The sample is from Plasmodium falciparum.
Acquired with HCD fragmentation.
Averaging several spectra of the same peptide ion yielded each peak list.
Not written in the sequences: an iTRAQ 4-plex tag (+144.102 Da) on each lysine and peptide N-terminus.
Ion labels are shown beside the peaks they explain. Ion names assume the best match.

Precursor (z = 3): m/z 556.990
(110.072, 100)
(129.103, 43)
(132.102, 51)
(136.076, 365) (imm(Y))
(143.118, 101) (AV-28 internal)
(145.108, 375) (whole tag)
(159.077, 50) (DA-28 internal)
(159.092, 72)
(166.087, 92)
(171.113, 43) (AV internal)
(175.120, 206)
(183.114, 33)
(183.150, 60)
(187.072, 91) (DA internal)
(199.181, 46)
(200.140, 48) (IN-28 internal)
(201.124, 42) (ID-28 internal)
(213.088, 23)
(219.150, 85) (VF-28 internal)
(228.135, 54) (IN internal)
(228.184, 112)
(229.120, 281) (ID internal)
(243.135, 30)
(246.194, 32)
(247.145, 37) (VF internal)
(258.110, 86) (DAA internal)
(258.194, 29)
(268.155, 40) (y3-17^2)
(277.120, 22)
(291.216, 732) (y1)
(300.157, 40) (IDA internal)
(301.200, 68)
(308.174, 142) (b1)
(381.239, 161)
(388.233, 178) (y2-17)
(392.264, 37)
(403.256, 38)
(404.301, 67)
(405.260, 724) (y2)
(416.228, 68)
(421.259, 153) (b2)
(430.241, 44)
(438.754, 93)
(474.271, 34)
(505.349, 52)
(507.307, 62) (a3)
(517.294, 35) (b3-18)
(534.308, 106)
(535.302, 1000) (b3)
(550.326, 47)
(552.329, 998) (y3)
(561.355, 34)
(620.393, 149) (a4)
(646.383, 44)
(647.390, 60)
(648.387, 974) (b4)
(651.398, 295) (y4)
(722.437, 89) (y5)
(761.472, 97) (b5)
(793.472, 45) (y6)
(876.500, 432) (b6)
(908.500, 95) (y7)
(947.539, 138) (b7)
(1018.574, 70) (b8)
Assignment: YINIIDAAVFNK (prob. 0.99)
Modifications: only the fixed ones
Molecular formula: C73[13C]6H125N17[15N]2O20
Backbone bonds with an ion: 11 of 11
Stretches of unproven order: none